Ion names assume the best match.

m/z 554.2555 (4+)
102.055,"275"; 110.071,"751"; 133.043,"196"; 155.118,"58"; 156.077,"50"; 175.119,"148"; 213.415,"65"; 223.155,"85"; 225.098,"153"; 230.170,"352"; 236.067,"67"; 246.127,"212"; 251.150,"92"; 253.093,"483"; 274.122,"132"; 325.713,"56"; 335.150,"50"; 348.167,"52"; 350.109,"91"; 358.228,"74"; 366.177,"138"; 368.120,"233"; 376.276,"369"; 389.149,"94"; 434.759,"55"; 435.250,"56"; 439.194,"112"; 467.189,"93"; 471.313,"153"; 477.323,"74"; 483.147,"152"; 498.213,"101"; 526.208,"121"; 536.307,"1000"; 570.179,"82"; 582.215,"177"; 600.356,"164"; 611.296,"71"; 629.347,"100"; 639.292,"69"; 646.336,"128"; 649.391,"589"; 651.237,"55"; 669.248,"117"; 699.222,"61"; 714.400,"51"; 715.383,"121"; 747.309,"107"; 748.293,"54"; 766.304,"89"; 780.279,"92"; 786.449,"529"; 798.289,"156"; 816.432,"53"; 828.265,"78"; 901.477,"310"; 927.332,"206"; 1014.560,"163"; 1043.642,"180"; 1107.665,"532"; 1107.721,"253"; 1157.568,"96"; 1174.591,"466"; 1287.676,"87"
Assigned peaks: immonium E at 102.055; immonium H at 110.071; immonium C(cam) at 133.043; HL-CO internal at 223.155; DH-CO internal at 225.098; whole tag at 230.170; IC(cam)-CO internal at 246.127; HL internal at 251.150; DH internal at 253.093; IC(cam) internal at 274.122; LDH internal at 366.177; DDH internal at 368.120; y1+ at 376.276; C(cam)LD internal at 389.149; a4+ at 439.194; b4+ at 467.189; DDHD internal at 483.147; C(cam)LDH internal at 526.208; y2+ at 536.307; b5+ at 582.215; y3+ at 649.391; b6-H2O+ at 651.237; b6+ at 669.248; b7-H2O+ at 780.279; y4+ at 786.449; b7+ at 798.289; y5+ at 901.477; b8+ at 927.332; y6+ at 1014.560; y7-NH3+ at 1157.568; y7+ at 1174.591; y8+ at 1287.676
Best match: VDDHDSEEIC(cam)LDHLC(cam)K(tmt) (prob. 99%)
Mods: carbamidomethylation on C10, carbamidomethylation on C15 and a TMT 6/10/11-plex tag on K16
Chemical formula: C88[13C]4H145N24[15N]O34S2
Mass error: -0.1 ppm
Intensity explained: 71%
Backbone bonds with an ion: 12 of 15
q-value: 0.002
Protein match: Zinc finger CCCH-type antiviral protein 1 (ZC3HAV1, Q7Z2W4)
Taxon: Homo sapiens
Neutral mass: 2212.993 Da
Order not fixed by the main ion series: V1-H4

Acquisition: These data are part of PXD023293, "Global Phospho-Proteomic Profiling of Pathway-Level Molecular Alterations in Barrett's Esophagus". organism=Homo sapiens. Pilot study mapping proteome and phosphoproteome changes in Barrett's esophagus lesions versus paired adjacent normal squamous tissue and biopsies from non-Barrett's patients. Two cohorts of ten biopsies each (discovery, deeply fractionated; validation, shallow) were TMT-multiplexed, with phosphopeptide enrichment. The protein sample was treated with trypsin for digestion. Instrument of acquisition: Q Exactive HF-X. Fragment m/z values are singly charged equivalents where a charge could be assigned, and as recorded otherwise.